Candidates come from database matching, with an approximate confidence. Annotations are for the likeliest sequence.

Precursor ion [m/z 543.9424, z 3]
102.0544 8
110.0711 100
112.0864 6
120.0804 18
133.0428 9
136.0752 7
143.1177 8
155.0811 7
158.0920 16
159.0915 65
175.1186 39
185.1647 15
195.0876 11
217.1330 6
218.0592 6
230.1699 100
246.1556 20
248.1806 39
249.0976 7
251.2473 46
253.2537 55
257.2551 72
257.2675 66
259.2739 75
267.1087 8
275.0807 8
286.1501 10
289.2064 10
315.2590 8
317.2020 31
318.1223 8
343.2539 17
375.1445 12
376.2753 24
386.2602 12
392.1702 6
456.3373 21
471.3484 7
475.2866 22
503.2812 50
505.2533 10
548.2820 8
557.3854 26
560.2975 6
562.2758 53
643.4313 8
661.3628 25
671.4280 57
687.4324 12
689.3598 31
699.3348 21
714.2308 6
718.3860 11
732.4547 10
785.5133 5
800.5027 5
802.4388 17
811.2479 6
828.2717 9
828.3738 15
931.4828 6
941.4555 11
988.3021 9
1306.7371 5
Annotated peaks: 175.12 -> y1; 392.17 -> y3; 505.25 -> y4; 562.28 -> y5; 699.33 -> y6; 828.37 -> y7; 941.46 -> y8; 317.20 -> b1; 503.28 -> b2; 689.36 -> b3; 802.44 -> b4; 931.48 -> b5; 158.09 -> y1-NH3; 318.12 -> y2-NH3; 375.14 -> y3-NH3; 289.21 -> a1; 475.29 -> a2; 661.36 -> a3; 102.05 -> imm(E); 110.07 -> imm(H); 112.09 -> imm(R-NH3); 133.04 -> imm(C(cam)); 159.09 -> imm(W); 230.17 -> intact tag
Peptide matches:
1. [TMT6plex]-SWWLEHGIGC[Carbamidomethyl]R, 0.99
PTMs: a TMT 6/10/11-plex tag on the N-terminus and carbamidomethylation on C10; Monoisotopic mass: 1628.8085 Da; Precursor error: -1.9 ppm; Intensity explained: 47%; Bond coverage: 9 of 10; Source protein: Sodium/potassium-transporting ATPase subunit beta-1-interacting protein (MGAL_10B084915, A0A8B6BDA0); Location: 122-132; Species: Mytilus galloprovincialis

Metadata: The sample was obtained from Mytilus galloprovincialis. Recorded for this sample: material: oocytes; multiplexed conditions: seawater control, DMSO 1.5 M, ethylene glycol 1.5 M, each cryoprotectant with flash freezing or monitored slow freezing; fraction: 8. Proteolytic enzyme: trypsin. Data acquired on LTQ Orbitrap Elite.